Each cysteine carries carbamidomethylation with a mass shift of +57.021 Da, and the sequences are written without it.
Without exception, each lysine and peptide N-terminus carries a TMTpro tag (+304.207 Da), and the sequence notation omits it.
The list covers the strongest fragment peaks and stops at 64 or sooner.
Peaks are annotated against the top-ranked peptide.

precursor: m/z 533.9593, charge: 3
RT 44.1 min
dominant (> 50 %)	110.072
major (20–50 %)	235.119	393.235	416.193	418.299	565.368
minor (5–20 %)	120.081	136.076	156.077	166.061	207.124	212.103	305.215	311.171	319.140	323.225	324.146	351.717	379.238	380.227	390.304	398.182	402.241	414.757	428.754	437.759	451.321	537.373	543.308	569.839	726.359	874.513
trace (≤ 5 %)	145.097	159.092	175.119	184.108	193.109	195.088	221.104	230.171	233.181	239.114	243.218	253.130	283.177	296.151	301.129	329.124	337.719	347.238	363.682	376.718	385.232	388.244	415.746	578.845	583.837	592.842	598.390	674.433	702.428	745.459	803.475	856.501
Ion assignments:
y2 319.140
y3 416.193
y6 726.359
y6²⁺ 363.682
b1 418.299
b2 565.368
b3 702.428
b3²⁺ 351.717
b4 803.475
b4²⁺ 402.241
b5 874.513
b5²⁺ 437.759
b7²⁺ 543.308
b8²⁺ 592.842
y2-H2O 301.129
y3-H2O 398.182
b4-H2O²⁺ 393.235
b5-H2O 856.501
b5-H2O²⁺ 428.754
b8-H2O²⁺ 583.837
a1 390.304
a2 537.373
a3 674.433
internal-PN-CO 184.108
internal-PH-CO 207.124
internal-PN 212.103
internal-HT-H2O 221.104
internal-PH 235.119
internal-HT 239.114
internal-PNV 311.171
imm H 110.072
imm F 120.081
imm Y 136.076
intact tag 305.215
Possible identities:
* LFHTAPNVPHY, near certain
PTMs: only the fixed ones
Chemical formula: C70[13C]7H111N17[15N]2O18
Cleavages seen: 8 of 10
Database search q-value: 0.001
Source protein: Methionine aminopeptidase 1 (METAP1, P53582)
Position in protein: 299-309
Species: Homo sapiens
Observed mass: 1598.856 Da
Order not shown by the fragments: P6-N7, H10-Y11

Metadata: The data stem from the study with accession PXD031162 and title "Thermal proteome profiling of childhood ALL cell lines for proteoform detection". Taxon: Homo sapiens. Recorded for this sample: material: cells; health: childhood B cell precursor acute lymphoblastic leukemia; extract: soluble protein after heat treatment; fraction: 55. Peptides were generated by digestion with trypsin. Spectra were acquired by HCD fragmentation; the instrument was Q Exactive HF.